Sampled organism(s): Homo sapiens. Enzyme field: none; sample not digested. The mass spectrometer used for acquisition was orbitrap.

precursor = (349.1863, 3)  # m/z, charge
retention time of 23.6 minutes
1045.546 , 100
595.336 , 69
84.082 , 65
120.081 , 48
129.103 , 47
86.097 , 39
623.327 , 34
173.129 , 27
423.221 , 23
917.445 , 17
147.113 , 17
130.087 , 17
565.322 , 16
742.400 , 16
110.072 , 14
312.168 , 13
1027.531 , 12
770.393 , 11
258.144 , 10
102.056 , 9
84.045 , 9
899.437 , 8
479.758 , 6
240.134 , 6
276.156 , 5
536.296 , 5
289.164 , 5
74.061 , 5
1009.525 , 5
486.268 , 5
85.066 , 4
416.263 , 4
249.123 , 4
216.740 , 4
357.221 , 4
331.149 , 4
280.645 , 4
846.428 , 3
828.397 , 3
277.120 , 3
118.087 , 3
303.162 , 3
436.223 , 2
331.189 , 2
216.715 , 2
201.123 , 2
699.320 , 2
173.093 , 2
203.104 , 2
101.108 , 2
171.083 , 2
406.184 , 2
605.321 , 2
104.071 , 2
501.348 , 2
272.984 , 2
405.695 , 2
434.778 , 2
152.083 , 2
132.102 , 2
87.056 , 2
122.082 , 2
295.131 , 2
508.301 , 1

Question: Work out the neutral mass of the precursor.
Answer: 1044.537 Da, the result of (m/z minus 1.00728) times 3.

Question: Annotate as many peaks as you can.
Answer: 74.061 -> y1^2, 84.045 -> Imm-E-H2O, 84.082 -> Imm-K-NH3, 86.097 -> Imm-L/I, 101.108 -> Imm-K, 102.056 -> Imm-E, 110.072 -> Imm-H, 120.081 -> Imm-F, 129.103 -> y1-H2O, 130.087 -> y1-NH3, 147.113 -> y1, 173.129 -> a2, 201.123 -> b2, 249.123 -> FE-CO internal, 258.144 -> y2-H2O, 276.156 -> y2, 277.120 -> FE internal, 280.645 -> y4^2, 303.162 -> b5-H2O^2, 312.168 -> b5^2, 357.221 -> b3, 423.221 -> y3, 479.758 -> y7^2, 486.268 -> b4, 536.296 -> LREH internal, 605.321 -> b5-H2O, 623.327 -> b5, 742.400 -> a6, 770.393 -> b6, 828.397 -> y6-NH3, 899.437 -> b7, 1045.546 -> parent

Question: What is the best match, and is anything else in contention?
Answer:
1. SLREHFEK (prob. 99%)

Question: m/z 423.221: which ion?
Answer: For m/z 423.221, the assignment is y3: the last 3 residues (FEK), charge 1+.

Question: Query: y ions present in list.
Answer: y1, y2, y3, y4 and y7.